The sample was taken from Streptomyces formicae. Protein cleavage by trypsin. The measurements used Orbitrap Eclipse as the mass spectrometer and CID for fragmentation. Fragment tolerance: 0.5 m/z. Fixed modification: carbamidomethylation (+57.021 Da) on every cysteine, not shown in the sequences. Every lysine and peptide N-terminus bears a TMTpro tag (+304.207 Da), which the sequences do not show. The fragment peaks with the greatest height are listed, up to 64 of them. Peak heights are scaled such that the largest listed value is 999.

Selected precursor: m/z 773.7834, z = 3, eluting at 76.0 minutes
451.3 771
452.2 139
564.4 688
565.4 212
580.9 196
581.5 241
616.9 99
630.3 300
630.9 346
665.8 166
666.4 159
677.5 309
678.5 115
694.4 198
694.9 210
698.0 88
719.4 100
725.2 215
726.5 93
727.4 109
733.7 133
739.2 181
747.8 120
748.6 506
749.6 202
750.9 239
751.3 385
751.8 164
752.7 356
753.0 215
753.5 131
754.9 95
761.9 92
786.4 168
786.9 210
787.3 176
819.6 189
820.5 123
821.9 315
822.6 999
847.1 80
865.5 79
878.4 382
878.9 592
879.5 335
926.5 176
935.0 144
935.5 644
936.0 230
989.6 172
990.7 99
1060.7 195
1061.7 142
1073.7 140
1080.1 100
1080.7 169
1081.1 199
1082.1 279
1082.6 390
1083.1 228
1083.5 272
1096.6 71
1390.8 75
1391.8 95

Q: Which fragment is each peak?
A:
451.3  y1 +K
564.4  y2 +I
677.5  y3 +L
748.6  y4 +A
819.6  y5 +A
989.6  y7 +GL
1060.7  y8 +A
926.5  b7
630.3  b10++ +PHV
665.8  b11++ +A
694.4  b12++ +G
751.3  b13++ +L
786.9  b14++ +A
821.9  b15++ +A
878.9  b16++ +L
935.5  b17++ +I
580.9  b9++ or y9++
452.2  y1 13C
565.4  y2 13C
678.5  y3 13C
749.6  y4 13C
820.5  y5 13C
990.7  y7 13C
1061.7  y8 13C

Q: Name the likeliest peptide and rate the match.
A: AGTSM(ox)ASPHVAGLAALIK, firm, 99%

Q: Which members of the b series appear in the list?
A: b7, b10, b11, b12, b13, b14, b15, b16 and b17.

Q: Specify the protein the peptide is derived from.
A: Secreted subtilisin-like protease (KY5_1732, A0A291Q4P7), residues 440 to 457.

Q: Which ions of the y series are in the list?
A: y1, y2, y3, y4, y5, y7 and y8.

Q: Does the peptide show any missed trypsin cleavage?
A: There are none.